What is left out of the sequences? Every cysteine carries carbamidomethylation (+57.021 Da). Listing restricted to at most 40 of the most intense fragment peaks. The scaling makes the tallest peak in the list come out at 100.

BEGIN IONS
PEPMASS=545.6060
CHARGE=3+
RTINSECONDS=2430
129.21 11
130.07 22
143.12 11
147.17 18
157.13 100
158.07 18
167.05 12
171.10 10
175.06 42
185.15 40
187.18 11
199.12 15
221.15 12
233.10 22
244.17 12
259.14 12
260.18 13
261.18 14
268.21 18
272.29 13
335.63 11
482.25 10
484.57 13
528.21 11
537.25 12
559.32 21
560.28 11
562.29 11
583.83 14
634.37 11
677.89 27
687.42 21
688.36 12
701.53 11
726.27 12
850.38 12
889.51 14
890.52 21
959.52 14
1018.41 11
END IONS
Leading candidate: ALPSTFESDQGAQKR [90%]
PTMs: none
Formula: C69H111N21O25
Theoretical neutral mass: 1633.8060 Da
Error: -6.0 ppm
Backbone bonds with an ion: 7 of 14
From protein: Letm1 RBD domain-containing protein (AB1Y20_000829, A0AB34KA93)
Position in protein: 108-122
Taxon: Prymnesium parvum
Neutral mass: 1633.796 Da
Order not fixed by the main ion series: A1-L2, P3-F6, G11-K14
Ions assigned:
- 175.06: y1
- 559.32: y5
- 687.42: y6
- 268.21: y7³⁺
- 889.51: y8
- 1018.41: y9
- 726.27: y13²⁺
- 484.57: y13³⁺
- 185.15: b2
- 167.05: b2-H2O
- 157.13: a2 or y1-H2O
- 688.36: y6 isotope

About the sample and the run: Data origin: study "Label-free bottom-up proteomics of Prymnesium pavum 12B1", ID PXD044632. Sample from Prymnesium parvum. Conditions of this sample: strain: 12B1; material: lyophilized cell pellet; extract: tryptic peptides (urea/SDS lysate). Protease used: trypsin. Data were collected with HCD fragmentation on Orbitrap Fusion. Low-resolution MS/MS; allow 0.5 m/z on fragment masses.